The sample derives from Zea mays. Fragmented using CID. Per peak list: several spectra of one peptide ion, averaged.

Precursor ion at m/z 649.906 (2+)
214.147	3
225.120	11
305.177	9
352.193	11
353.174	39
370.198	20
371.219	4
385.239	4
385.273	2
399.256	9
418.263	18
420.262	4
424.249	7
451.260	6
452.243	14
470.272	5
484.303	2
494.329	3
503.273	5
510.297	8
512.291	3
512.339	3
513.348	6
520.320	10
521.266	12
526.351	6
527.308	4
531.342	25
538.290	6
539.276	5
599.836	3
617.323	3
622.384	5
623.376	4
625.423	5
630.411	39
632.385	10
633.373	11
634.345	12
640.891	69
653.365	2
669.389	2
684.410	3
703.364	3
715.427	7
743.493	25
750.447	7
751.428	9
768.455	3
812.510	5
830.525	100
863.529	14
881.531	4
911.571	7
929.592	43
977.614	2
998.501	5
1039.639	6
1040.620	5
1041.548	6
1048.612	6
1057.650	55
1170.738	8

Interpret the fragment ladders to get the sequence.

Precursor m/z 649.906 at 2+ works out to 1297.797 Da neutral mass.

y ladder (C-terminus first), start = water + proton (19.018):
y? 305.177: +286.159 = an unread stretch
y? 418.263: +113.086 = L/I
y? 531.342: +113.079 = L/I
y? 630.411: +99.069 = V
y? 743.493: +113.082 = L/I
y? 830.525: +87.032 = S
y? 929.592: +99.067 = V
y? 1057.650: +128.058 = Q
y? 1170.738: +113.088 = L/I
From the final y ion to the full peptide (MH+): 128.07 = Q

Stepping through the b ions from the N-terminus, beginning from a proton (1.007):
b? 370.198: +369.191 = an unread stretch
b? 669.389: +299.191 = an unread stretch
b? 768.455: +99.066 = V
b? 881.531: +113.076 = L/I

Sequence with mass gaps: QLQVSLVLL<286.159>. L stands for leucine or isoleucine, which have the same mass.

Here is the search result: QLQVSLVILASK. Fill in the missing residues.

- ASK: calculated 286.164, observed 286.159
Whole peptide: calculated 1297.797 Da, measured 1297.797.

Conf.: very strong, 99%
Labelled peaks: 305.177 -> y3; 418.263 -> y4; 531.342 -> y5; 630.411 -> y6; 743.493 -> y7; 830.525 -> y8; 929.592 -> y9; 1057.650 -> y10; 1170.738 -> y11; 370.198 -> b3; 669.389 -> b6; 768.455 -> b7; 881.531 -> b8; 513.348 -> y5-H2O; 812.510 -> y8-H2O; 911.571 -> y9-H2O; 1039.639 -> y10-H2O; 1040.620 -> y10-NH3; 520.320 -> y10-H2O++; 225.120 -> b2-NH3; 352.193 -> b3-H2O; 353.174 -> b3-NH3; 451.260 -> b4-H2O; 452.243 -> b4-NH3; 538.290 -> b5-H2O; 539.276 -> b5-NH3; 750.447 -> b7-H2O; 751.428 -> b7-NH3; 863.529 -> b8-H2O; 977.614 -> b9-NH3; 1048.612 -> b10-NH3; 214.147 -> a2; 640.891 -> parent-H2O++; 385.239 -> int(ILAS); 399.256 -> int(VSLV)